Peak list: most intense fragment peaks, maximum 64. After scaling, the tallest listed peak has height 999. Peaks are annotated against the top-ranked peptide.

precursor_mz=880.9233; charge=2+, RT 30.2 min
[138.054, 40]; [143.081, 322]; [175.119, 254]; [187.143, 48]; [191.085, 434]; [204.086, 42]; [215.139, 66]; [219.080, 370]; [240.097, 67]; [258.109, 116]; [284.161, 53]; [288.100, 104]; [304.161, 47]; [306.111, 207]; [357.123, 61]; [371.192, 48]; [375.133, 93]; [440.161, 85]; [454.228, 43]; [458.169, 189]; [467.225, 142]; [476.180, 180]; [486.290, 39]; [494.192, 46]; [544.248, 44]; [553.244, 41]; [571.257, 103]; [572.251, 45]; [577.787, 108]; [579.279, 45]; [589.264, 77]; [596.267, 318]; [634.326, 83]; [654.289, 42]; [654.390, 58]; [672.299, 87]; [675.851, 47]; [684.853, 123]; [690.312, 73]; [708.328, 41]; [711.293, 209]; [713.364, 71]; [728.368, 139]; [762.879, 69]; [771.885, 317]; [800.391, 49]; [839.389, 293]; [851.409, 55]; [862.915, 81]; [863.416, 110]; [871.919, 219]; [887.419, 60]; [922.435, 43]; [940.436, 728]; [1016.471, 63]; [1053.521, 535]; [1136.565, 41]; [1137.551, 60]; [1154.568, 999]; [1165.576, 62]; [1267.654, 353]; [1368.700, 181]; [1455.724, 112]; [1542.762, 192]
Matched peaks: y1 (175.119), internal TL-CO (187.143), a2 (191.085), internal TL (215.139), b2 (219.080), b3-H2O (288.100), y2 (304.161), b3 (306.111), b4-H2O (375.133), y3 (467.225), b5-H2O (476.180), b5 (494.192), y9^2 (577.787), b6-H2O (589.264), y4 (596.267), y10^2 (634.326), y11-H2O^2 (675.851), y11^2 (684.853), b7-H2O (690.312), b7 (708.328), y5 (711.293), y12^2 (728.368), y13-H2O^2 (762.879), y13^2 (771.885), y6 (839.389), prec-H2O^2 (871.919), y7 (940.436), y8 (1053.521), y9-H2O (1136.565), y9-NH3 (1137.551), y9 (1154.568), b11 (1165.576), y10 (1267.654), y11 (1368.700), y12 (1455.724), y13 (1542.762)
Potential peptides: {"SMSSTLTLTKDEYER": "99%"}
Formula: C73H121N19O29S; Share of listed intensity explained: 78%; Bond coverage: 13 of 14; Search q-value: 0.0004; Residues whose order the peaks leave open: S1-M2

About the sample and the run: Digest: trypsin. Instrument and fragmentation method: Q Exactive, HCD.